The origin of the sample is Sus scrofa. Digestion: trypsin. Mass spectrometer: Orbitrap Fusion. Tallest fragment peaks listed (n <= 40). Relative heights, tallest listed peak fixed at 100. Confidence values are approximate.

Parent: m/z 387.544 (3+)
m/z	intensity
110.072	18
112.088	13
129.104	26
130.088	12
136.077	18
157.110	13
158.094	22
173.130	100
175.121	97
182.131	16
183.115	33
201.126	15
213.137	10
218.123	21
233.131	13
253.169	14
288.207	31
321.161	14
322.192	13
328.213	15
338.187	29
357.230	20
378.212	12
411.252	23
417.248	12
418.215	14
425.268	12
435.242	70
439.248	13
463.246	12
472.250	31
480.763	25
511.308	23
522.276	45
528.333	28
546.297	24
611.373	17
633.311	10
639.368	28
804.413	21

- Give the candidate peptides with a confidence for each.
  SIRPGQSPYR
Estimated probability: 0.99

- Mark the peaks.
  y1+ at 175.121; y2+ at 338.187; y3+ at 435.242; y3++ at 218.123; y4+ at 522.276; y7+ at 804.413; y8++ at 480.763; b2+ at 201.126; b3+ at 357.230; b5+ at 511.308; b6+ at 639.368; y1-H2O+ at 157.110; y1-NH3+ at 158.094; y2-NH3+ at 321.161; y3-NH3+ at 418.215; y5-NH3+ at 633.311; y8-NH3++ at 472.250; b2-H2O+ at 183.115; a2+ at 173.130; a6+ at 611.373; RPGQ internal at 439.248; immonium R-NH3 at 112.088; immonium Y at 136.077

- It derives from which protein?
  Neutral alpha-glucosidase AB (GANAB, P79403), residues 52 to 61; it is shared, with other genes numbering 2.

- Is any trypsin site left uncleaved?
  None.

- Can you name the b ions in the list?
  b2, b3, b5 and b6.